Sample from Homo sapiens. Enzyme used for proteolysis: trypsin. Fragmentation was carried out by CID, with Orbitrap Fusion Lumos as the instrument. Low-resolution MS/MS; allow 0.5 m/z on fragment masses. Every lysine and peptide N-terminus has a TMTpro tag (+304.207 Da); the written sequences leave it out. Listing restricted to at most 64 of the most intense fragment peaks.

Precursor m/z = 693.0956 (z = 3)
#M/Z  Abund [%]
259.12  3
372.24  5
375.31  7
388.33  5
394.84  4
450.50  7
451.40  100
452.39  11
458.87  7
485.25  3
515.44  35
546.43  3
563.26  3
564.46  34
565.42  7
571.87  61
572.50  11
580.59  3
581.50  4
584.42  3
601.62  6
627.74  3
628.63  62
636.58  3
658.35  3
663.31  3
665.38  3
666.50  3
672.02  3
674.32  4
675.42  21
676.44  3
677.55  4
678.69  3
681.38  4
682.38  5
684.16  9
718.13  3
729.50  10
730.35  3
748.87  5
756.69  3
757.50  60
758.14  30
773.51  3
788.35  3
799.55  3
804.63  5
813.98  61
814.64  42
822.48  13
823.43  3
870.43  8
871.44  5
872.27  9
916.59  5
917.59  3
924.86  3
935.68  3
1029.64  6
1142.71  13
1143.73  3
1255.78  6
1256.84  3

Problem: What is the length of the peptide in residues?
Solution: A total of 13 residues.

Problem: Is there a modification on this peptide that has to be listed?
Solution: None.

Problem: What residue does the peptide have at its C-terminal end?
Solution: Lysine, symbol K.

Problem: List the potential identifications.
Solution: LAGELQLLLEEIK [99%]

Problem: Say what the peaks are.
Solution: y1 at 451.40; b9(2+) at 628.63; b12(2+) at 813.98; b8(2+) at 571.87; b11(2+) at 757.50; b7(2+) at 515.44; y2 at 564.46; b4 at 675.42; b8 at 1142.71; y4 at 822.48; y1 13C at 452.39; b10-H2O(2+) at 684.16; y2 13C at 565.42; b6(2+) at 458.87; b7 at 1029.64; b9 at 1255.78; b6 at 916.59; y7(2+) at 581.50; y5 at 935.68; b9 13C at 1256.84; y4 13C at 823.43